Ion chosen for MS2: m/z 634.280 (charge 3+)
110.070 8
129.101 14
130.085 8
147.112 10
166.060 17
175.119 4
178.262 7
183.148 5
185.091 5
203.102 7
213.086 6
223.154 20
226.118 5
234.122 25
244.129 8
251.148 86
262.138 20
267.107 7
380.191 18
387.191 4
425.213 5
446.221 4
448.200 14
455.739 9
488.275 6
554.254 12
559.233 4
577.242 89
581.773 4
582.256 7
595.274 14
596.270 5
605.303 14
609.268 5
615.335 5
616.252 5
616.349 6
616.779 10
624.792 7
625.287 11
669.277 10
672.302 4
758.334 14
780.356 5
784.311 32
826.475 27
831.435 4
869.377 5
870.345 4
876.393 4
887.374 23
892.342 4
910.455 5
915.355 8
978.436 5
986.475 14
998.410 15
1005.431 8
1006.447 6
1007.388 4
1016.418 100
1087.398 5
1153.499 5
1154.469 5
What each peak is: 175.119 -> y1, 425.213 -> y3, 554.254 -> y4, 669.277 -> y5, 784.311 -> y6, 915.355 -> y7, 1087.398 -> y9, 203.102 -> b2, 446.221 -> b4, 986.475 -> b10, 616.779 -> b12 2+, 185.091 -> b2-H2O
Putative peptide: TTDKPLSAGDMN[+0.9840]DEYSR - very likely
Theoretical neutral mass: 1899.8156 Da; Explained intensity: 14%

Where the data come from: Sample details: organism: Saccharomyces cerevisiae. The digestion used trypsin. Fragmentation by HCD.